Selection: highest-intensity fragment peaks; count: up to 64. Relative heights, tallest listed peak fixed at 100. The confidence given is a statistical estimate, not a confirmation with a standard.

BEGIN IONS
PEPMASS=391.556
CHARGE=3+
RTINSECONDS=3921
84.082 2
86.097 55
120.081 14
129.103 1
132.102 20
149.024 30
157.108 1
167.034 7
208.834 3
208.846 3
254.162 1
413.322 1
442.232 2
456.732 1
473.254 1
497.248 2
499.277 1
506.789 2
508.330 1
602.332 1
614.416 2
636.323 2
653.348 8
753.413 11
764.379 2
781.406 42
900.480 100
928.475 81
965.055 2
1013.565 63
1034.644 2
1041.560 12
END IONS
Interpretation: RPQDRQFIL (confident, 99%)
Modifications: none
Formula: C52H85N17O14
Monoisotopic mass: 1171.6462 Da
Bonds covered: 6 of 8
Protein: T cell receptor beta variable 30 (TRBV30, A0A0K0K1B3)
Residues: 85-93
Measured neutral mass: 1171.646 Da
Order not fixed by the main ion series: R1-P2, Q3-D4
Labelled peaks: [(900.480, "a7"), (928.475, "b7"), (1013.565, "a8"), (86.097, "L/I immonium"), (781.406, "b6"), (132.102, "y1"), (120.081, "F immonium"), (1041.560, "b8"), (753.413, "a6"), (653.348, "b5"), (764.379, "b6-NH3"), (636.323, "b5-NH3"), (497.248, "b4"), (254.162, "b2")]

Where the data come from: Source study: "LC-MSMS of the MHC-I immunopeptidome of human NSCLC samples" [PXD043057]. Species: Homo sapiens. The sample: material: lung tumor tissue; clinical group: non-small cell lung carcinoma; extract: MHC class I immunoprecipitation (W6/32), eluted peptides. Protease treatment was omitted before the peptides were measured. The mass spectrometer used for acquisition was orbitrap.